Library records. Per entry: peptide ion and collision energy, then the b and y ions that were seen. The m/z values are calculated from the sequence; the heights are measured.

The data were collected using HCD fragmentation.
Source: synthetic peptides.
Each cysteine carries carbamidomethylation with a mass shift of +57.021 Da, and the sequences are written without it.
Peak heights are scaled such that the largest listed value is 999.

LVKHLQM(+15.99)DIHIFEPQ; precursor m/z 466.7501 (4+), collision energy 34
147.0764	110	y1
213.1598	60	b2
244.1292	110	y2
360.2318	10	b6^2+
411.2254	250	b10^3+
448.9201	70	b11^3+
491.2629	120	b8^2+
497.9429	40	b12^3+
540.9571	50	b13^3+
547.8050	90	b9^2+
591.3977	30	b5
616.3344	999	b10^2+
672.8765	160	b11^2+
719.4563	10	b6
746.4106	30	b12^2+
810.9319	20	b13^2+
981.5186	40	b8
1094.6027	100	b9

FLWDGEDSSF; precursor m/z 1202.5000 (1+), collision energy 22
447.2391	70	b3
562.2660	220	b4
619.2875	80	b5
641.2413	300	y6
748.3301	410	b6
756.2682	539	y7
863.3570	490	b7
942.3476	999	y8
950.3890	529	b8
1037.4210	599	b9

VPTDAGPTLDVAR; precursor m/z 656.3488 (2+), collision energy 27
175.1190	20	y1
197.1284	110	b2
246.1561	20	y2
298.1761	50	b3
345.2245	70	y3
386.2216	20	y7^2+
413.2031	90	b4
414.7323	10	y8^2+
460.2514	40	y4
484.2402	100	b5
541.2617	60	b6
558.2882	30	y11^2+
573.3355	20	y5
606.8146	999	y12^2+
674.3832	20	y6
771.4359	220	y7
828.4574	370	y8
899.4945	170	y9
967.4731	40	b10
1014.5214	170	y10
1115.5691	270	y11
1212.6219	30	y12

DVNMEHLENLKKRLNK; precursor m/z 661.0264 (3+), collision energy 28
147.1128	160	y1
215.1026	290	b2
261.1557	20	y2
329.1456	320	b3
450.3111	30	y7^2+
460.1860	20	b4
507.3326	60	y8^2+
530.3409	50	y4
571.8538	60	y9^2+
628.3959	130	y10^2+
658.4359	100	y5
696.9254	410	y11^2+
761.4467	400	y12^2+
786.5308	50	y6
826.9669	380	y13^2+
883.9883	999	y14^2+
917.9833	30	b15^2+
968.4142	40	b8

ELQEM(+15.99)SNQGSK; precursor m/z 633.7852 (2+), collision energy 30
147.1128	430	y1
234.1448	150	y2
291.1663	559	y3
371.1925	210	b3
419.2249	190	y4
512.7219	480	y9^2+
533.2678	270	y5
620.2998	879	y6
767.3352	859	y7
896.3778	999	y8
1024.4364	450	y9